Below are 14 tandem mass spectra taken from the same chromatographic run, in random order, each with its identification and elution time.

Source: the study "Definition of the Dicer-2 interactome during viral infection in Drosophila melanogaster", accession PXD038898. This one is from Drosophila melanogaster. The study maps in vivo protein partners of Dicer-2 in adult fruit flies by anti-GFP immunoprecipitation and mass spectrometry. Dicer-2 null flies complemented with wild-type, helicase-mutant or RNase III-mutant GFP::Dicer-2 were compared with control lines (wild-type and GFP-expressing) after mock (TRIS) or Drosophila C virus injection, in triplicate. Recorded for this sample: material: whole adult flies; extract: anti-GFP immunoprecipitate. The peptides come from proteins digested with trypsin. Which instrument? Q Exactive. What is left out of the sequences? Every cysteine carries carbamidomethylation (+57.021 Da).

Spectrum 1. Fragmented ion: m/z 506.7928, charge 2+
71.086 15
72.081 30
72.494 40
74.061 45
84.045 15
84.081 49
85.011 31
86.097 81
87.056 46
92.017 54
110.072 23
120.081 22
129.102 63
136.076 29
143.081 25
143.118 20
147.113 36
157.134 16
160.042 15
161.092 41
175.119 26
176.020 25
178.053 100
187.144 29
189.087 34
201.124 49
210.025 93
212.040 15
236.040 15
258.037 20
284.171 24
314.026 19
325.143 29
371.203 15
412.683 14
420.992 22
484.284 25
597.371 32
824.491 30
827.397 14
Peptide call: TSNLLLSHK
Posterior probability: 99%
Interpreted peaks: 147.11: y1 +K, 284.17: y2 +H, 371.20: y3 +S, 484.28: y4 +L, 597.37: y5 +L, 824.49: y7 +NL, 189.09: b2 +TS, 129.10: y1-H2O, 74.06: a1, 161.09: a2, 84.08: Imm-K-NH3, 86.10: Imm-L/I, 87.06: Imm-N, 110.07: Imm-H
Eluted at 46.4 min

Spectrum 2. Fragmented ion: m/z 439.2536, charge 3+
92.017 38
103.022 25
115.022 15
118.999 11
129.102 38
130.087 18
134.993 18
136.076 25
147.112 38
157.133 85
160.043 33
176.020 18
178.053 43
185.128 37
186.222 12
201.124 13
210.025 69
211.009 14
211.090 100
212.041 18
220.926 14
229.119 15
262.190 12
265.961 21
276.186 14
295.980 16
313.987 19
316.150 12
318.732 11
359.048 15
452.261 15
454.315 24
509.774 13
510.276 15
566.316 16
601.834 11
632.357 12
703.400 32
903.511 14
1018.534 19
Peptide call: LALDSIAKDIEK
Posterior probability: 99%
Interpreted peaks: 147.11: y1 +K, 632.36: y5, 703.40: y6 +A, 903.51: y8 +SI, 452.26: y8²⁺, 1018.53: y9 +D, 509.77: y9²⁺, 566.32: y10²⁺ +L, 601.83: y11²⁺ +A, 185.13: b2 +LA, 129.10: y1-H2O, 130.09: y1-NH3, 157.13: a2, 316.15: internal-LDS, 510.28: y9²⁺ iso1
Eluted at 115.8 min

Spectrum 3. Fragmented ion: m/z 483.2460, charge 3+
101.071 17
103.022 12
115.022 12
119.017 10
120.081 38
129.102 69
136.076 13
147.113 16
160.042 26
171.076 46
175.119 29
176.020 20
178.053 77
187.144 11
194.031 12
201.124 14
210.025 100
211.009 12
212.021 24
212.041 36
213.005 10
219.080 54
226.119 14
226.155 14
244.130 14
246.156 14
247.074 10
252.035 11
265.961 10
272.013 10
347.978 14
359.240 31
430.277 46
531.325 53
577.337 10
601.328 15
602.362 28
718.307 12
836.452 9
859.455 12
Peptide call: DMDKVEQATALAR
Posterior probability: 99%
Interpreted peaks: 175.12: y1 +R, 246.16: y2 +A, 359.24: y3 +L, 430.28: y4 +A, 531.33: y5 +T, 602.36: y6 +A, 859.46: y8 +EQ, 601.33: y11²⁺ +DKV, 247.07: b2 +DM, 718.31: b6, 219.08: a2, 226.12: internal-ATA-H2O, 244.13: internal-ATA, 101.07: Imm-Q
Eluted at 76.5 min

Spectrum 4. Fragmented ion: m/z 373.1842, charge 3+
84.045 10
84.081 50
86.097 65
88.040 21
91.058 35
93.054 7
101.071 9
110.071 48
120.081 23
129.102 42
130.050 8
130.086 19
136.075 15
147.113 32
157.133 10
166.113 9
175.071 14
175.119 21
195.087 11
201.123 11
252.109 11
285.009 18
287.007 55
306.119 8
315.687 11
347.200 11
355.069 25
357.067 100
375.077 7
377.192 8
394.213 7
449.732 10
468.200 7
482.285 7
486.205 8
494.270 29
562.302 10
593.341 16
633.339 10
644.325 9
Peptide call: DSQGHVFATR
Posterior probability: 99%
Interpreted peaks: 175.12: y1 +R, 347.20: y3 +AT, 494.27: y4 +F, 593.34: y5 +V, 394.21: y7²⁺ +GH, 449.73: y8-NH3²⁺, 88.04: a1, 175.07: a2, 84.05: Imm-Q-NH3, 101.07: Imm-Q, 110.07: Imm-H, 120.08: Imm-F
Eluted at 36.1 min

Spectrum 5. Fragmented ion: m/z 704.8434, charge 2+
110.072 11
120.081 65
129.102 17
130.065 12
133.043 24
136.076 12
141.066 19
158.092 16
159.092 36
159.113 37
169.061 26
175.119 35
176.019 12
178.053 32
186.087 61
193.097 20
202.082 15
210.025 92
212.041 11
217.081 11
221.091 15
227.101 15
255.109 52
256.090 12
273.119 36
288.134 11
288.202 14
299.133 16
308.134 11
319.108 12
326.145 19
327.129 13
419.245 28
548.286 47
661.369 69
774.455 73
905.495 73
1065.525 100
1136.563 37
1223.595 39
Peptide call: ANSACMLIEMLR
Posterior probability: 99%
Interpreted peaks: 175.12: y1 +R, 288.20: y2 +L, 419.25: y3 +M, 548.29: y4 +E, 661.37: y5 +I, 774.46: y6 +L, 905.50: y7 +M, 1065.53: y8 +C, 1136.56: y9 +A, 1223.60: y10 +S, 186.09: b2 +AN, 273.12: b3 +S, 169.06: b2-NH3, 255.11: b3-H2O, 256.09: b3-NH3, 326.15: b4-H2O, 327.13: b4-NH3, 158.09: a2, 202.08: internal-NS, 319.11: internal-SAC, 133.04: Imm-C(cam)
Eluted at 132.5 min

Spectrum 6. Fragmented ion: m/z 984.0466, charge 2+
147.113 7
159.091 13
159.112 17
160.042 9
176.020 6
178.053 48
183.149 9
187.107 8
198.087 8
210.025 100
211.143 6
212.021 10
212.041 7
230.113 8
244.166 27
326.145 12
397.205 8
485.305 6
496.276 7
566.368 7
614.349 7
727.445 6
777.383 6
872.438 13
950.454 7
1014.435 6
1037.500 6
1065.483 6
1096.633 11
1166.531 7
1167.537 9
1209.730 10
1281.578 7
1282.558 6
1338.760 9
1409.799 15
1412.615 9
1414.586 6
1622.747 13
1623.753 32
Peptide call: VTTQQAELQQLLEQLPK
Posterior probability: 99%
Interpreted peaks: 147.11: y1 +K, 244.17: y2 +P, 485.31: y4 +QL, 614.35: y5 +E, 1096.63: y9, 1209.73: y10 +L, 1338.76: y11 +E, 1409.80: y12 +A
Eluted at 135.1 min

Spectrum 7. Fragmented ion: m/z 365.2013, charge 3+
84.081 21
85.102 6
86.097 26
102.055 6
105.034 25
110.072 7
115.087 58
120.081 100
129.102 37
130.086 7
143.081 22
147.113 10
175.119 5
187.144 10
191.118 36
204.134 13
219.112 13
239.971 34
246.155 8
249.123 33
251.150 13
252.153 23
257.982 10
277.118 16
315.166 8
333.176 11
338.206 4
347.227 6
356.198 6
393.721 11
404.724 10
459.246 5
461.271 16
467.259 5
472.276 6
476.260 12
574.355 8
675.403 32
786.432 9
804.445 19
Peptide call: AAFETIKEGK
Posterior probability: 99%
Interpreted peaks: 147.11: y1 +K, 204.13: y2 +G, 333.18: y3 +E, 461.27: y4 +K, 574.36: y5 +I, 675.40: y6 +T, 338.21: y6²⁺, 804.45: y7 +E, 476.26: y8²⁺ +F, 143.08: b2 +AA, 129.10: y1-H2O, 130.09: y1-NH3, 315.17: y3-H2O, 786.43: y7-H2O, 393.72: y7-H2O²⁺, 467.26: y8-H2O²⁺, 115.09: a2, 191.12: internal-AF-CO, 219.11: internal-AF, 249.12: internal-FE-CO, 277.12: internal-FE, 472.28: internal-ETIK, 84.08: Imm-K-NH3, 86.10: Imm-L/I, 102.06: Imm-E, 120.08: Imm-F
Eluted at 44.9 min

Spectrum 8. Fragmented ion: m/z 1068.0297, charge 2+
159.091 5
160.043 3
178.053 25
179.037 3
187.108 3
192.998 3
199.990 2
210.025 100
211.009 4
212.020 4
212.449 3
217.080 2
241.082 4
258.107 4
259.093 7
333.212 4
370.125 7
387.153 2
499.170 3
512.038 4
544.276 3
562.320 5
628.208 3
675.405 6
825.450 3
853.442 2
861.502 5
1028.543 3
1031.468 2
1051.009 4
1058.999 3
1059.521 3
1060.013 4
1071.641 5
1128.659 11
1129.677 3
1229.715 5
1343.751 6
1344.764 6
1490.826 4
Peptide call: QEEEEFNTGPLSVLTQSVK
Posterior probability: 99%
Interpreted peaks: 333.21: y3 +SVK, 562.32: y5 +TQ, 675.41: y6 +L, 861.50: y8 +SV, 1071.64: y10 +PL, 1128.66: y11 +G, 1229.72: y12 +T, 1343.75: y13 +N, 1490.83: y14 +F, 258.11: b2 +QE, 387.15: b3 +E, 241.08: b2-NH3, 370.13: b3-NH3, 499.17: b4-NH3, 628.21: b5-NH3, 1059.52: precursor-NH3²⁺, 1344.76: y13 iso1
Eluted at 131.4 min

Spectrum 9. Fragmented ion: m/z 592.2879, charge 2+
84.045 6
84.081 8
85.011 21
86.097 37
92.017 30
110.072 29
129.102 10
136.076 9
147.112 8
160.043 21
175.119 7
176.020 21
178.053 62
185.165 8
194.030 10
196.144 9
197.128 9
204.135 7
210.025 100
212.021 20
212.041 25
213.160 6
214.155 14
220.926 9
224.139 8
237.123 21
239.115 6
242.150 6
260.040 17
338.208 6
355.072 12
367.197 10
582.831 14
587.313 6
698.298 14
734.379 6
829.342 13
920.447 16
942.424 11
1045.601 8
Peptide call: QLLMTDDYGK
Posterior probability: 99%
Interpreted peaks: 147.11: y1 +K, 204.14: y2 +G, 367.20: y3 +Y, 698.30: y6 +TDD, 829.34: y7 +M, 942.42: y8 +L, 242.15: b2 +QL, 129.10: y1-H2O, 224.14: b2-H2O, 338.21: b3-NH3, 214.16: a2, 84.05: Imm-Q-NH3, 84.08: Imm-K-NH3, 86.10: Imm-L/I, 136.08: Imm-Y
Eluted at 77.6 min

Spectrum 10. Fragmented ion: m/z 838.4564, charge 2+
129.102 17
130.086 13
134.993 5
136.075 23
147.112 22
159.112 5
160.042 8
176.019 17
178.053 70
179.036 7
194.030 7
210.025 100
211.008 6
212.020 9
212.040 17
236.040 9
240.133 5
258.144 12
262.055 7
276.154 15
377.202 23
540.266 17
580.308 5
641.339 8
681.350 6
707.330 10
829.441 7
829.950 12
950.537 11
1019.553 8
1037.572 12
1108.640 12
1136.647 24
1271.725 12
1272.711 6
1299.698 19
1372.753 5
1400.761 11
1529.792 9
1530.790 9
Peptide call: [Acetyl]-SLGNARPLVSVYTEK
Posterior probability: 99%
Interpreted peaks: 147.11: y1 +K, 276.15: y2 +E, 377.20: y3 +T, 540.27: y4 +Y, 641.34: b6, 950.54: b9 +PLV, 1037.57: b10 +S, 1136.65: b11 +V, 1299.70: b12 +Y, 1400.76: b13 +T, 1529.79: b14 +E, 129.10: y1-H2O, 130.09: y1-NH3, 258.14: y2-H2O, 1019.55: b10-H2O, 1108.64: a11, 1372.75: a13, 829.44: precursor-H2O²⁺, 136.08: Imm-Y, 829.95: precursor-H2O²⁺ iso1, 1530.79: b14 iso1
Eluted at 103.8 min

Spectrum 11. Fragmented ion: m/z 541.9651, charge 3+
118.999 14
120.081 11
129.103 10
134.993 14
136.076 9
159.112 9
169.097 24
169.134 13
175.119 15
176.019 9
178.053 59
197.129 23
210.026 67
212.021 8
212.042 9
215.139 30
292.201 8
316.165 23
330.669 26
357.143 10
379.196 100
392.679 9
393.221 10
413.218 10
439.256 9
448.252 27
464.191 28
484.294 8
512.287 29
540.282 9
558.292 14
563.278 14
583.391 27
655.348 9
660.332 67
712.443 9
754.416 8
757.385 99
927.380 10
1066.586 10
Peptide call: ELPAFPVIPPDSSVR
Posterior probability: 99%
Interpreted peaks: 175.12: y1 +R, 448.25: y4 +SSV, 563.28: y5 +D, 660.33: y6 +P, 330.67: y6²⁺, 757.39: y7 +P, 379.20: y7²⁺, 1066.59: y10 +PVI, 558.29: b5, 655.35: b6 +P, 754.42: b7 +V, 540.28: b5-H2O, 215.14: a2, 169.10: internal-PA, 169.13: internal-PV-CO, 197.13: internal-PV, 316.17: internal-PAF, 413.22: internal-PAFP, 512.29: internal-PAFPV, 120.08: Imm-F
Eluted at 122.8 min

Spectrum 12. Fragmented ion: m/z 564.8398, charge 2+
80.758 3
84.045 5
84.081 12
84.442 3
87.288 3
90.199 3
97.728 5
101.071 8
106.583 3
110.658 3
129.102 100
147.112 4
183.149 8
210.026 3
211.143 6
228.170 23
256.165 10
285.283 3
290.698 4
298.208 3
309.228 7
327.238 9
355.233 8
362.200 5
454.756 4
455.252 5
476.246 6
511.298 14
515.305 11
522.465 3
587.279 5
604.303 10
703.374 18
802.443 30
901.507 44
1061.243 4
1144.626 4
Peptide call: VKVVVQNSQK
Posterior probability: 99%
Interpreted peaks: 147.11: y1 +K, 362.20: y3 +SQ, 476.25: y4 +N, 604.30: y5 +Q, 703.37: y6 +V, 802.44: y7 +V, 901.51: y8 +V, 515.31: y9²⁺ +K, 228.17: b2 +VK, 327.24: b3 +V, 129.10: y1-H2O, 587.28: y5-NH3, 211.14: b2-NH3, 309.23: b3-H2O, 84.05: Imm-Q-NH3, 84.08: Imm-K-NH3, 101.07: Imm-Q
Eluted at 24.1 min

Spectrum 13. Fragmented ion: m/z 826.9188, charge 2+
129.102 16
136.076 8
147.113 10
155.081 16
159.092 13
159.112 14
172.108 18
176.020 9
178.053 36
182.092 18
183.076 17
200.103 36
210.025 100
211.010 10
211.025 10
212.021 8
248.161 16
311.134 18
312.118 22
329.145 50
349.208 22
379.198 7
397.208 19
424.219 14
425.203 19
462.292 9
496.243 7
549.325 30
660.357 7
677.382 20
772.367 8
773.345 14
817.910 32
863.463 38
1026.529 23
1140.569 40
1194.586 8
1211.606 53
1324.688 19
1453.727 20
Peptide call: QAEIANYWQSLTTK
Posterior probability: 99%
Interpreted peaks: 147.11: y1 +K, 248.16: y2 +T, 349.21: y3 +T, 462.29: y4 +L, 549.33: y5 +S, 677.38: y6 +Q, 863.46: y7 +W, 1026.53: y8 +Y, 1140.57: y9 +N, 1211.61: y10 +A, 1324.69: y11 +I, 1453.73: y12 +E, 200.10: b2 +QA, 329.15: b3 +E, 129.10: y1-H2O, 660.36: y6-NH3, 1194.59: y10-NH3, 182.09: b2-H2O, 183.08: b2-NH3, 311.13: b3-H2O, 312.12: b3-NH3, 424.22: b4-H2O, 425.20: b4-NH3, 496.24: b5-NH3, 772.37: b7-H2O, 773.35: b7-NH3, 172.11: a2, 817.91: precursor-H2O²⁺, 136.08: Imm-Y, 159.09: Imm-W
Eluted at 121.9 min

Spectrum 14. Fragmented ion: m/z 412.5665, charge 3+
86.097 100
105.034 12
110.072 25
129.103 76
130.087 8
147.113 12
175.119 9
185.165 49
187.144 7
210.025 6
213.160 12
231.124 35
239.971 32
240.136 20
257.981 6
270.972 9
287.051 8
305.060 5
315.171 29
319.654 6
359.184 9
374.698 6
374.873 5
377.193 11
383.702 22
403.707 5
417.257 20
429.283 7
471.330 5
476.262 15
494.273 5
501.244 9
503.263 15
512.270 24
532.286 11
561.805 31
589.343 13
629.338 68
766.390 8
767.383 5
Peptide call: LVEKHPDGGRK
Posterior probability: 99%
Interpreted peaks: 147.11: y1 +K, 417.26: y4 +GGR, 532.29: y5 +D, 629.34: y6 +P, 315.17: y6²⁺, 766.39: y7 +H, 383.70: y7²⁺, 512.27: y9²⁺ +EK, 561.81: y10²⁺ +V, 374.87: y10³⁺, 213.16: b2 +LV, 129.10: y1-H2O, 130.09: y1-NH3, 374.70: y7-H2O²⁺, 503.26: y9-H2O²⁺, 589.34: b5-H2O, 185.17: a2, 494.27: internal-VEKH, 86.10: Imm-L/I, 110.07: Imm-H
Eluted at 23.1 min